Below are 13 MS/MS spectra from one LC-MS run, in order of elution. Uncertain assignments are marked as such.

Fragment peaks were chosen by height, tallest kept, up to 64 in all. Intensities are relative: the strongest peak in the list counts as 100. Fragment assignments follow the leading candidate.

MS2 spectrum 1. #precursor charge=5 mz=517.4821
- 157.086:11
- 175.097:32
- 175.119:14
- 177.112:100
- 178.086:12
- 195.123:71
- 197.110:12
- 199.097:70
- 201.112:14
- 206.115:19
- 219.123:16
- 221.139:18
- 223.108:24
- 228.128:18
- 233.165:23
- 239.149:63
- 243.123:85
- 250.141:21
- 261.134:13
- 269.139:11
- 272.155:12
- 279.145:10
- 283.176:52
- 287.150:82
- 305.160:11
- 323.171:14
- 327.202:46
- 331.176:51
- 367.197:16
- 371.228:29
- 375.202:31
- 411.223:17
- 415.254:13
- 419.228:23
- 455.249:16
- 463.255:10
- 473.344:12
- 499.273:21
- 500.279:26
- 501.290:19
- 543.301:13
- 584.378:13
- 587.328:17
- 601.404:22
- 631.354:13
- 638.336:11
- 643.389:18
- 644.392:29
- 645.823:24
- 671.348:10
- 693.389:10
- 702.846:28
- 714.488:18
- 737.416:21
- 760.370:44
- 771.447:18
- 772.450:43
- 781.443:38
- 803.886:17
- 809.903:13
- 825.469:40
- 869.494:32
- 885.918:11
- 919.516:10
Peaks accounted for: y4 = 473.344, y5 = 601.404, y6 = 714.488, y13²⁺ = 737.416, y5-NH3 = 584.378, a2 = 223.108
Hits: {"YSPQRVGIAHVMADEDVIQVVKK at M+1": "60%"}

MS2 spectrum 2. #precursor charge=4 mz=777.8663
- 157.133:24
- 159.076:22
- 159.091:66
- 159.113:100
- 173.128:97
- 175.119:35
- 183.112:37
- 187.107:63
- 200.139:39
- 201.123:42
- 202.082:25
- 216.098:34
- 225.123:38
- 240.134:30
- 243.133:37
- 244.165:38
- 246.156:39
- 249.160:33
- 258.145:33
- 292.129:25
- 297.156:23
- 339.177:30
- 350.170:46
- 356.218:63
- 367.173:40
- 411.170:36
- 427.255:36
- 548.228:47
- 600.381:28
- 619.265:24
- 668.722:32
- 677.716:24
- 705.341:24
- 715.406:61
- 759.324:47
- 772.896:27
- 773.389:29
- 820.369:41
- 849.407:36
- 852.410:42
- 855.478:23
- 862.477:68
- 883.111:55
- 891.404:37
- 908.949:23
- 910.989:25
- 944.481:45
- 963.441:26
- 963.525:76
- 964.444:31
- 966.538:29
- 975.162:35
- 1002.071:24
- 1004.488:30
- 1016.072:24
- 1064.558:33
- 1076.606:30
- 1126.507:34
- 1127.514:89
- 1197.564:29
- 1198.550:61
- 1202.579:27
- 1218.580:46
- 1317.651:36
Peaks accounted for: y1 = 175.119, y2 = 246.156, y14²⁺ = 852.410, y15²⁺ = 908.949, a2 = 159.076
Hits: {"DANEDNLADYVAITC(cam)AYNYVSQKKDAR at M+1": "60%"}

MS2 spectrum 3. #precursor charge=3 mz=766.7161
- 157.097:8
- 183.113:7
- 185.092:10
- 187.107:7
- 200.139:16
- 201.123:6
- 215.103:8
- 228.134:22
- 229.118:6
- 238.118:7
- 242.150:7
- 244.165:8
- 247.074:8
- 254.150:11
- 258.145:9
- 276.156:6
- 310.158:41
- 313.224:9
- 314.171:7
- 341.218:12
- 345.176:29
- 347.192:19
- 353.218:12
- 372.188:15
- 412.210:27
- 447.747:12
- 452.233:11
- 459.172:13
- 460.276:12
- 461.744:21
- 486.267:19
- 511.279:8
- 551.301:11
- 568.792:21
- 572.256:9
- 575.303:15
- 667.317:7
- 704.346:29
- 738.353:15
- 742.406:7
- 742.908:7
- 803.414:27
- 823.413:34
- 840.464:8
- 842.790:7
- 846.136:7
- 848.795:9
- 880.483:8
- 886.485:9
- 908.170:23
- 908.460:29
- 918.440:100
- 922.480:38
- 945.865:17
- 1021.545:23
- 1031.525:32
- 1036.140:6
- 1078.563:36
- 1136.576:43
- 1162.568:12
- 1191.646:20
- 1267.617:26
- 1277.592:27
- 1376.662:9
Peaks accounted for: y2 = 276.156, y3 = 347.192, y4 = 460.276, y5 = 575.303, y6 = 704.346, y7 = 803.414, y8 = 918.440, y9 = 1031.525, y10 = 1162.568, y11 = 1277.592, y12 = 1376.662, b3 = 372.188, b5 = 823.413, b5²⁺ = 412.210, b6 = 922.480, b6²⁺ = 461.744, b7 = 1021.545, b7²⁺ = 511.279, b8 = 1136.576, b8²⁺ = 568.792, b9 = 1267.617, y2-H2O = 258.145, VD-CO internal = 187.107, ID-CO internal = 201.123, VD internal = 215.103, ID internal = 229.118, DM internal = 247.074, VVD internal = 314.171, PK(bio) internal = 452.233, DVED internal = 459.172, PK(bio)V internal = 551.301
Hits: {"KNEPK(bio)VVDMIDVEDIAEK": "90%"}
Chemical formula: C99H164N24O34S2
Species: Drosophila melanogaster

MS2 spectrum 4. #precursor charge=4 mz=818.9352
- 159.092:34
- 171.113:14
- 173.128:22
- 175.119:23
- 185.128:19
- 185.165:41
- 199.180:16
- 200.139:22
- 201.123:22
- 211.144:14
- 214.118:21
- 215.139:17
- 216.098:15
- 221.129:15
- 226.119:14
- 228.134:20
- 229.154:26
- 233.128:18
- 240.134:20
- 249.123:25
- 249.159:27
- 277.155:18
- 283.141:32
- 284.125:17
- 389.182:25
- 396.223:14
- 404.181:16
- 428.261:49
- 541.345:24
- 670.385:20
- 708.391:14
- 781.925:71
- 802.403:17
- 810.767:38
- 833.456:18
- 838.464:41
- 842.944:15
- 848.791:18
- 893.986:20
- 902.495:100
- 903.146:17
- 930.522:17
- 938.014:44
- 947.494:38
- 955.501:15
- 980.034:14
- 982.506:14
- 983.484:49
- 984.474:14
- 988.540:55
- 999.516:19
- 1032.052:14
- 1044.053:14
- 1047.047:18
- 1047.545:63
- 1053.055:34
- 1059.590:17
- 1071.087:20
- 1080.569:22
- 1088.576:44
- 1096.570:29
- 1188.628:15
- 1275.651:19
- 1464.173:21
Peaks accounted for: y1 = 175.119, y4 = 428.261, y5 = 541.345, y6 = 670.385, y7 = 833.456, y8 = 947.494, y12²⁺ = 708.391, y13²⁺ = 781.925, y14²⁺ = 838.464, y15²⁺ = 902.495, y16²⁺ = 938.014, y17²⁺ = 988.540, y18²⁺ = 1053.055, y19²⁺ = 1088.576, b2 = 277.155, b8 = 983.484, b9 = 1096.570, y15-NH3²⁺ = 893.986, y17-NH3²⁺ = 980.034, y18-H2O²⁺ = 1044.053, b7-H2O = 802.403, b18-H2O²⁺ = 1047.545, a2 = 249.159, LA internal = 185.128, IP internal = 211.144, NV internal = 214.118
Hits: {"LYEKNATYLAETAQIFVRNVNYEIPGVR at M+1": "99%"}
Chemical formula: C149H231N39O44
Species: Drosophila melanogaster

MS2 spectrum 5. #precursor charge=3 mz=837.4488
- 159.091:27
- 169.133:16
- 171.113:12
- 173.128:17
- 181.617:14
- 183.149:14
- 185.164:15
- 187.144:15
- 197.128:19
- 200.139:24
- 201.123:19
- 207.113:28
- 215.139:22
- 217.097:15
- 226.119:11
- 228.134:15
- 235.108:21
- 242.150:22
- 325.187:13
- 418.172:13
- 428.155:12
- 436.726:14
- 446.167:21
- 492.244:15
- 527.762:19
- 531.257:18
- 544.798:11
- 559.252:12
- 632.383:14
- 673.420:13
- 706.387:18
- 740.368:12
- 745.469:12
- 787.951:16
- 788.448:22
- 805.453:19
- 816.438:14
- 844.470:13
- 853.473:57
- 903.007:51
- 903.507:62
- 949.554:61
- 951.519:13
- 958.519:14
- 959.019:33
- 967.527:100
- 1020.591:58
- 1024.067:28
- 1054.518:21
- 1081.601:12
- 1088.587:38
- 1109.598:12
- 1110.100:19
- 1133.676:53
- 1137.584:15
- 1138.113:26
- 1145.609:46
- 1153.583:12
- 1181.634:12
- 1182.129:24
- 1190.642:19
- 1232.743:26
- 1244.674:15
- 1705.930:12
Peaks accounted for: y6 = 632.383, y7 = 745.469, y9 = 949.554, y10 = 1020.591, y11 = 1133.676, y12 = 1232.743, y13²⁺ = 673.420, y15²⁺ = 787.951, y16 = 1705.930, y16²⁺ = 853.473, y17²⁺ = 903.007, y18²⁺ = 967.527, y19²⁺ = 1024.067, y21²⁺ = 1109.598, y22²⁺ = 1138.113, y23²⁺ = 1181.634, b2 = 235.108, y16-H2O²⁺ = 844.470, y18-H2O²⁺ = 958.519, y18-NH3²⁺ = 959.019, b2-H2O = 217.097, b5-NH3 = 446.167, b6-NH3 = 559.252, a2 = 207.113, LG internal = 171.113, NL-CO internal = 200.139, NL internal = 228.134, LAG internal = 242.150, y15²⁺ M+1 = 788.448, y17²⁺ M+1 = 903.507, y21²⁺ M+1 = 1110.100, y23²⁺ M+1 = 1182.129
Hits: {"FSGGNLEVMNDLVLAGFLGRKSGK at M+1": "99%"}
Chemical formula: C111H181N31O33S
Species: Drosophila melanogaster

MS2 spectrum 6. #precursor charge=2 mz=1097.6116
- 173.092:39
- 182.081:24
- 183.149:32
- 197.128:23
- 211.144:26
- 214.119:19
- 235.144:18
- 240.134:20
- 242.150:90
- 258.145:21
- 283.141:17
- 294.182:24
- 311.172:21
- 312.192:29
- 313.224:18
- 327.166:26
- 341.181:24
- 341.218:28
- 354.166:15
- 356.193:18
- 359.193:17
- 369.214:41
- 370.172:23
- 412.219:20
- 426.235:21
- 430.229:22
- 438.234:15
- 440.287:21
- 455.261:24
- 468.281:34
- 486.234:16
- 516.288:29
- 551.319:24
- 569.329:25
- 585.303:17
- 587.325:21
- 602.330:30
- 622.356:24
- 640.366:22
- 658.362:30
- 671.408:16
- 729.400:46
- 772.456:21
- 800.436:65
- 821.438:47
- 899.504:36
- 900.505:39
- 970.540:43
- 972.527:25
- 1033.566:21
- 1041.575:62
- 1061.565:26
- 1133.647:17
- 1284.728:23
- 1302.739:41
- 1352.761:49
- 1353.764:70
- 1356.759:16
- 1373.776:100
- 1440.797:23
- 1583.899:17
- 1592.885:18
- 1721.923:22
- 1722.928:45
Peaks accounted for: y1 = 182.081, y3 = 354.166, y8 = 821.438, y11 = 1133.647, y16 = 1592.885, b3 = 242.150, b4 = 341.218, b5 = 455.261, b6 = 602.330, b11 = 1061.565, b13 = 1302.739, b14 = 1373.776, b16 = 1583.899, y17-NH3 = 1722.928, b5-NH3 = 438.234, b6-NH3 = 585.303, b13-H2O = 1284.728, b14-NH3 = 1356.759, a4 = 313.224, a11 = 1033.566, TGV-H2O internal = 240.134, TGV internal = 258.145, PIT-H2O internal = 294.182, PIT internal = 312.192, SSLA internal = 359.193, PITG internal = 369.214, PITGV internal = 468.281, PITGVT internal = 569.329
Hits: {"AAVVNFTSSLAKLAPITGVTAY": "90%"}
Chemical formula: C101H164N24O30

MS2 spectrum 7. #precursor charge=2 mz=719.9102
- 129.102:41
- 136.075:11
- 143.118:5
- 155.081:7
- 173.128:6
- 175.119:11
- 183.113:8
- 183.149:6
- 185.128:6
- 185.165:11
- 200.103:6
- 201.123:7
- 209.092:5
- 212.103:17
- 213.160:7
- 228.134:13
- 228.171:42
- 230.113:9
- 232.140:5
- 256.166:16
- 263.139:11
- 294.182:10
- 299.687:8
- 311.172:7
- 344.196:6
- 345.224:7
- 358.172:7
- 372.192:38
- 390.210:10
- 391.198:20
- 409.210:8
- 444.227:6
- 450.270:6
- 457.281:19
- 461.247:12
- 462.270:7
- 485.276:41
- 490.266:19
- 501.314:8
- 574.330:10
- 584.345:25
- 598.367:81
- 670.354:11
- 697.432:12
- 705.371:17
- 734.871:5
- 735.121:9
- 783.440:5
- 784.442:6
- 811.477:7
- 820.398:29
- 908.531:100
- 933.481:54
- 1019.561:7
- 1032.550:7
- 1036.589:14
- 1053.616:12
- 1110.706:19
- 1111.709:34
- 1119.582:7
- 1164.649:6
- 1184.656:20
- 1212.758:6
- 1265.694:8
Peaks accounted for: y4 = 450.270, y6 = 670.354, y7 = 783.440, b2 = 256.166, b4 = 444.227, y12-NH3 = 1265.694, a1 = 129.102, a2 = 228.171, imm(Y) = 136.075
Hits: {"(cam)-VVMGVILGYFVGK": "40%"}

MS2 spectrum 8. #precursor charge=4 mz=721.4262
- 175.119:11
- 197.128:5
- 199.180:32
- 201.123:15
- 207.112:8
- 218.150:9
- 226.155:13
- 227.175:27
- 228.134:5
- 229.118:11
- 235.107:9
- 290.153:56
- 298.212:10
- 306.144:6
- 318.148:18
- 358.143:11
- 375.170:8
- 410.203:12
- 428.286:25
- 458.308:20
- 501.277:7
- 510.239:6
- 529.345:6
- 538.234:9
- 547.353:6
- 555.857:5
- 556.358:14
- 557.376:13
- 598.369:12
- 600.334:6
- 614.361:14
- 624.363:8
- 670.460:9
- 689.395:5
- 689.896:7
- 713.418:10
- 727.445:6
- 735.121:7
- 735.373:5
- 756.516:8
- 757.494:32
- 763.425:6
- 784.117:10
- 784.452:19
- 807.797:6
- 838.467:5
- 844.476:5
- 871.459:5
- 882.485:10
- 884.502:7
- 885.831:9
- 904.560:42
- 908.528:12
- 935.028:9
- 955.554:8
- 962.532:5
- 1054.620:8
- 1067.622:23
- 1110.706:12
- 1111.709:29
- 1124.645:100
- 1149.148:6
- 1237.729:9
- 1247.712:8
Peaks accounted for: y2 = 218.150, y4 = 428.286, y6 = 600.334, y7 = 713.418, y9 = 955.554, y10 = 1054.620, y21³⁺ = 784.117, y22³⁺ = 807.797, y24³⁺ = 885.831, b2 = 227.175, b3 = 298.212, y2-NH3 = 201.123, a2 = 199.180, AYA internal = 306.144, y21³⁺ M+1 = 784.452
Hits: {"LLAYAPEKEQLLLTMLVNKLGDPIAK at M+1": "85%"}
Chemical formula: C133H225N31O37S
Species: Drosophila melanogaster

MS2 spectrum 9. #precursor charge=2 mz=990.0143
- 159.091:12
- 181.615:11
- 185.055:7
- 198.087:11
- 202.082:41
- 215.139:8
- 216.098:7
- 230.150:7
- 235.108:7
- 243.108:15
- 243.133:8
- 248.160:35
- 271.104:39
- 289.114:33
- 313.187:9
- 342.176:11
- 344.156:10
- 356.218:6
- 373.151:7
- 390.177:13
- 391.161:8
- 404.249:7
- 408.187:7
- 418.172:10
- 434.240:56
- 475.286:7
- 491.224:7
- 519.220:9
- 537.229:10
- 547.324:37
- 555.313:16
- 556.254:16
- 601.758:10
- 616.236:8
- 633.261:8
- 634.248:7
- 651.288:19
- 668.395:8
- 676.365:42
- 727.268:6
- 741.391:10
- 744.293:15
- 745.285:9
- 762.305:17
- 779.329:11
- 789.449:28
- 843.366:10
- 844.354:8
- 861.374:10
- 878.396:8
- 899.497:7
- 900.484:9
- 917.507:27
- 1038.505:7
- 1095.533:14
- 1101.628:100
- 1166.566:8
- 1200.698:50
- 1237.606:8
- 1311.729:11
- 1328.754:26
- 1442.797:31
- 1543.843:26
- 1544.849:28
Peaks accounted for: y2 = 248.160, y3 = 434.240, y4 = 547.324, y5 = 676.365, y6 = 789.449, y7 = 917.507, y9 = 1101.628, y10 = 1200.698, y11 = 1328.754, y12 = 1442.797, y13 = 1543.843, b2 = 202.082, b3 = 289.114, b5 = 537.229, b7 = 779.329, b8 = 878.396, y2-H2O = 230.150, y7-H2O = 899.497, y7-NH3 = 900.484, y11-NH3 = 1311.729, b2-NH3 = 185.055, b3-H2O = 271.104, b4-H2O = 418.172, b5-H2O = 519.220, b6-H2O = 633.261, b6-NH3 = 634.248, b7-NH3 = 762.305, b8-NH3 = 861.374, TN-H2O internal = 198.087, IE-CO internal = 215.139, TN internal = 216.098, SF internal = 235.108, NQ internal = 243.108, IE internal = 243.133, LAQ internal = 313.187, NQV internal = 342.176, TNQ internal = 344.156, IEL internal = 356.218, FTNQ internal = 491.224, imm(W) = 159.091, y13 M+1 = 1544.849
Hits: {"SNSFTNQVLAQIELWTK": "99%"}
Chemical formula: C89H139N23O28
Species: Drosophila melanogaster

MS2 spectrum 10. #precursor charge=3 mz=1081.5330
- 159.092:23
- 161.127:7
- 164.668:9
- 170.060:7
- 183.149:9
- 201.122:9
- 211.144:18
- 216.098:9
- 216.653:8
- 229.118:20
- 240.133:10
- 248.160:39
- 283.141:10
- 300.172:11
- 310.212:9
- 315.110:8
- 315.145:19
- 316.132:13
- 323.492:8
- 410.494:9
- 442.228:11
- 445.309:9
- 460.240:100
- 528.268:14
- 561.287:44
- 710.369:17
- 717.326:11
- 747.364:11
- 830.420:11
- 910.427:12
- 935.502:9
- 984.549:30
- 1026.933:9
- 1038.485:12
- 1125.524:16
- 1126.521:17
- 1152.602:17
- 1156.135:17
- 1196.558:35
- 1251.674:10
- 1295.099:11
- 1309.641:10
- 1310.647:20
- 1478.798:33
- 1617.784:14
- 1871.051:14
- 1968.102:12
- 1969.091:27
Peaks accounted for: y2 = 248.160, y4 = 460.240, y5 = 561.287, y6 = 747.364, y7 = 910.427, y8 = 1038.485, y9 = 1125.524, y10 = 1196.558, y11 = 1309.641, b16 = 1617.784, y4-H2O = 442.228, a2 = 216.098, SL internal = 201.122, IW internal = 300.172, WQ internal = 315.145, imm(W) = 159.092, y9 M+1 = 1126.521, y11 M+1 = 1310.647
Hits: {"ENSGSLTVSQLSSDVIWQLASQYWTPDTK at M+2": "90%"}
Chemical formula: C143H218N36O50
Species: Drosophila melanogaster

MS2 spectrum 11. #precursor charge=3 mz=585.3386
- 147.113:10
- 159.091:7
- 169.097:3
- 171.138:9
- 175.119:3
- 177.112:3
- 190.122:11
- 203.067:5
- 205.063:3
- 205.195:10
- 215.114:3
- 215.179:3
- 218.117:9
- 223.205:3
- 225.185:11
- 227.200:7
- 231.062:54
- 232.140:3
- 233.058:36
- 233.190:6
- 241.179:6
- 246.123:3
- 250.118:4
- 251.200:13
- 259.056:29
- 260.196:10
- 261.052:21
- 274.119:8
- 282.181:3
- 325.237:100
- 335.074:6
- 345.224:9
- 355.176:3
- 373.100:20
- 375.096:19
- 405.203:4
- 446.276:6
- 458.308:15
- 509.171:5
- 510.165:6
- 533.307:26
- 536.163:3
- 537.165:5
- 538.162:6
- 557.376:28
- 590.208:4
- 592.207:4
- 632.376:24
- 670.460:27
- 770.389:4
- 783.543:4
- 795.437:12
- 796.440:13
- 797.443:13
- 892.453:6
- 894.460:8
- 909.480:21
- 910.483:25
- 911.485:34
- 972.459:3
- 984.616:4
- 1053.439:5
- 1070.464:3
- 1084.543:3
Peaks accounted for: y1 = 175.119, y2 = 232.140, y3 = 345.224, y4 = 458.308, y5 = 557.376, y6 = 670.460, y7 = 783.543, y9 = 984.616, b8 = 770.389, b11 = 1084.543, y2-NH3 = 215.114
Hits: {"GASC(cam)PALLSNILVLLGR": "90%"}
Chemical formula: C77H136N22O22S

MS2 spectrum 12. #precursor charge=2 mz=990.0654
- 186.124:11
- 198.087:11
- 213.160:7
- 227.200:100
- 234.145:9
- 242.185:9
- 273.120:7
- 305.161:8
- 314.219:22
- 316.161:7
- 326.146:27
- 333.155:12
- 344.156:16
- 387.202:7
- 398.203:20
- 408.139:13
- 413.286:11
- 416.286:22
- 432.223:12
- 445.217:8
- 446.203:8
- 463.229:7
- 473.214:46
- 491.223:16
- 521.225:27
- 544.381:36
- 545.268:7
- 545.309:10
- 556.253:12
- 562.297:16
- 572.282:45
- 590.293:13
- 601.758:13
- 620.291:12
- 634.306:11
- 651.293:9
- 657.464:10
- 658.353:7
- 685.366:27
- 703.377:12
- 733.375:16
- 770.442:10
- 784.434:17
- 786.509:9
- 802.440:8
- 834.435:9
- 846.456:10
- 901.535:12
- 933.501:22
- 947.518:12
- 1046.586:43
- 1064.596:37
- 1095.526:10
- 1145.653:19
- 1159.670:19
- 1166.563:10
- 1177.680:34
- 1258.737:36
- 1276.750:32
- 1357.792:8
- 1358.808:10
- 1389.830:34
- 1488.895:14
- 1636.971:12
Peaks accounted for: y3 = 416.286, y4 = 544.381, y5 = 657.464, y6 = 786.509, y7 = 901.535, y8 = 1064.596, y9 = 1177.680, y10 = 1276.750, y11 = 1389.830, y12 = 1488.895, b4 = 273.120, b5 = 344.156, b6 = 491.223, b7 = 590.293, b8 = 703.377, b9 = 802.440, y2-H2O = 213.160, y8-H2O = 1046.586, y9-H2O = 1159.670, y10-H2O = 1258.737, b3-H2O = 198.087, b5-H2O = 326.146, b6-H2O = 473.214, b7-H2O = 572.282, b8-H2O = 685.366, b9-H2O = 784.434, a5 = 316.161, a6 = 463.229, a7 = 562.297, IK internal = 242.185, KK(cam) internal = 314.219, GGAF internal = 333.155, YDE internal = 408.139, KK(cam)V internal = 413.286, LYDE internal = 521.225
Hits: {"GTGGAFVLVLYDEIKK(cam)VL": "70%"}

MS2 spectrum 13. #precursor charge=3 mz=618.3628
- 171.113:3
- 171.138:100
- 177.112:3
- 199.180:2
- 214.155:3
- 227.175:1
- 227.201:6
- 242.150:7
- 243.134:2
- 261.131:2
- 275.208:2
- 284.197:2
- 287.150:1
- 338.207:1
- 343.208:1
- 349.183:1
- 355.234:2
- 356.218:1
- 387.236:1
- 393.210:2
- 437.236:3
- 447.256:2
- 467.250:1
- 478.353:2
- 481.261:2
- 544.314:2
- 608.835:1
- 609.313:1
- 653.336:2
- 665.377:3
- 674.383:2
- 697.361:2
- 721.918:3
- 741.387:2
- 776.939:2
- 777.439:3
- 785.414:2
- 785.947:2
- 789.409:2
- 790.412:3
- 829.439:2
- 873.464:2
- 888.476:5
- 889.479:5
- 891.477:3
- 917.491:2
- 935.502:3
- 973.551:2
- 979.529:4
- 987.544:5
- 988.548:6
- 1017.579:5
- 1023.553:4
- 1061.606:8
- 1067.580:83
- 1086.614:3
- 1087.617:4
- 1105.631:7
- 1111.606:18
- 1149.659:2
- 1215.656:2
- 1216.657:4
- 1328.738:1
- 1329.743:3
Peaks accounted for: y2 = 275.208, y4 = 447.256, y6 = 674.383, y7 = 789.409, y8 = 888.476, y9 = 987.544, y10 = 1086.614, y11 = 1215.656, y12 = 1328.738, b2 = 171.113, b3 = 284.197, y14-NH3²⁺ = 776.939, y14-NH3²⁺ M+1 = 777.439, y8 M+1 = 889.479, y9 M+1 = 988.548
Hits: {"GLIQILEVVVDNIGDKK": "90%"}
Chemical formula: C83H145N21O26
Species: Drosophila melanogaster

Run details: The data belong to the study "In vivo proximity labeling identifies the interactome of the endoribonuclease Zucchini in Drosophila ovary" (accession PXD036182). The sample is from Drosophila melanogaster. Recorded for this sample: material: ovary; genotype: transgenic Zucchini-TurboID; treatment: bait: Zucchini-TurboID; extract: streptavidin-enriched biotinylated peptides. Cleaved with trypsin. Mass spectrometer: Orbitrap Eclipse. Fragmentation method: HCD.